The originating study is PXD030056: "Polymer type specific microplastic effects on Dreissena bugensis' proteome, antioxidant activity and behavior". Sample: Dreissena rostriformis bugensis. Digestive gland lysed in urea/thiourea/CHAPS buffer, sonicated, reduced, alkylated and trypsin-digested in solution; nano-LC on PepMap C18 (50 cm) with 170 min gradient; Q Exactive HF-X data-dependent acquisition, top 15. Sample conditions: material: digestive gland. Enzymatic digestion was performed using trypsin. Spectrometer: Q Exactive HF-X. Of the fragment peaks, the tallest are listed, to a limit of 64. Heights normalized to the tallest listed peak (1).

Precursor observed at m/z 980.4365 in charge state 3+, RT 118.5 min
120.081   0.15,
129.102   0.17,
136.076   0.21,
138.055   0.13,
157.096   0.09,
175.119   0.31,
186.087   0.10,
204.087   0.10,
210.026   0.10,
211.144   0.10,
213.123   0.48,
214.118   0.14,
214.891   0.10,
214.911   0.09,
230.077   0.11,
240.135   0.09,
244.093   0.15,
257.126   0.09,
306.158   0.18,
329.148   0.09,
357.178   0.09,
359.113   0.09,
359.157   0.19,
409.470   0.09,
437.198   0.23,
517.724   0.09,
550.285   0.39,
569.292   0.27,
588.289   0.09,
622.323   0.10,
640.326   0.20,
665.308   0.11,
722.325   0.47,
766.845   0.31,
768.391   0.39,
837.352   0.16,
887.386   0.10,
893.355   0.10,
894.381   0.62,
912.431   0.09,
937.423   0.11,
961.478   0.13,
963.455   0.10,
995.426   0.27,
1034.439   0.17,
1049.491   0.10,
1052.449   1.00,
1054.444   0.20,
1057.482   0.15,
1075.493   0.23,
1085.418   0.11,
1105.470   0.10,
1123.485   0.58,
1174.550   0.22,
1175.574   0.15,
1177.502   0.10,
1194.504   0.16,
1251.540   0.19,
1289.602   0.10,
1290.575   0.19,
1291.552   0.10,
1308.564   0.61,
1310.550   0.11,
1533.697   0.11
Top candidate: VGDSPIAGAGSYVDNEVGGAAGTGDGDIMMR
Probability: 0.90
Precursor error: -6.7 ppm; Matched intensity: 72%; Bonds covered: 22 of 30; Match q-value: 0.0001; Neutral mass: 2938.288 Da; Residues the ladder does not order: V1-G2, D3-S4, P5-I6, G8-A9, G10-S11, V13-D14, N15-V17
Annotation:
- a2, 129.102
- immonium Y, 136.076
- b2, 157.096
- y1, 175.119
- internal GAG, 186.087
- internal PI, 211.144
- internal VGG, 214.118
- internal DN, 230.077
- internal NE, 244.093
- internal AGAG, 257.126
- y2, 306.158
- b4, 359.157
- y3, 437.198
- y10-H2O^2+, 517.724
- y4, 550.285
- b6, 569.292
- b7-H2O, 622.323
- b7, 640.326
- y5, 665.308
- y6, 722.325
- b9, 768.391
- y7, 837.352
- y8, 894.381
- b11, 912.431
- y9, 995.426
- y10-H2O, 1034.439
- y10, 1052.449
- b12-H2O, 1057.482
- b12, 1075.493
- y11-H2O, 1105.470
- y11, 1123.485
- y12-NH3, 1177.502
- y12, 1194.504
- y13, 1251.540
- b14, 1289.602
- y14-H2O, 1290.575
- y14-NH3, 1291.552
- y14, 1308.564